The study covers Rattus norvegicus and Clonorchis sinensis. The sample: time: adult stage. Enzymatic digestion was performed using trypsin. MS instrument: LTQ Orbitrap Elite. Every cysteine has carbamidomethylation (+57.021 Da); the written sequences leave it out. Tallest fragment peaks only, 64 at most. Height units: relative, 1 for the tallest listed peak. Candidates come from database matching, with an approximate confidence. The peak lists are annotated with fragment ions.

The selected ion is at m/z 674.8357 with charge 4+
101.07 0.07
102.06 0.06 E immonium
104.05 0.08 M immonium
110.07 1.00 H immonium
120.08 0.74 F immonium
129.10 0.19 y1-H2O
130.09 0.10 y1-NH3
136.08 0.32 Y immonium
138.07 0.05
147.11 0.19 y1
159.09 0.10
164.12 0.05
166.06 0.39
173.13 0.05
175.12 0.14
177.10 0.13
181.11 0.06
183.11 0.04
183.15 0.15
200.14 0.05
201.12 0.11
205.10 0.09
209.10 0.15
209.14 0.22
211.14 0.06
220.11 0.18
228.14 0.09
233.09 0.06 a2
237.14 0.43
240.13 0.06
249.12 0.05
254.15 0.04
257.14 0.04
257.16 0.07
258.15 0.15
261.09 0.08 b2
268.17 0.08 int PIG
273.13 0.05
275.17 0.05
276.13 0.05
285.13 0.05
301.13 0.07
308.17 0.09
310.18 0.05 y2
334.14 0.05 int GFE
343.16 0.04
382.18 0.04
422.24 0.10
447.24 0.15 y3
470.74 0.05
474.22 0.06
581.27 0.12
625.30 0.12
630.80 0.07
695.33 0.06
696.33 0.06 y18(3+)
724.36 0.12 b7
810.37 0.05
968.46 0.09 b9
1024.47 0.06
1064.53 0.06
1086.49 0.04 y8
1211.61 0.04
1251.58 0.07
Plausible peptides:
  MELVHGGPFPIGFEVYDDFVHYK | highly likely, 90%
PTMs: none | Elemental formula: C129H178N28O34S | Precursor error: +13.2 ppm | Explained intensity: 44% | Backbone bonds with an ion: 8 of 22 | Species: Clonorchis sinensis | Observed mass: 2695.314 Da | Order taken from the database: M1-E2, L3-H5, P8-F9, P10-V15, Y16-V20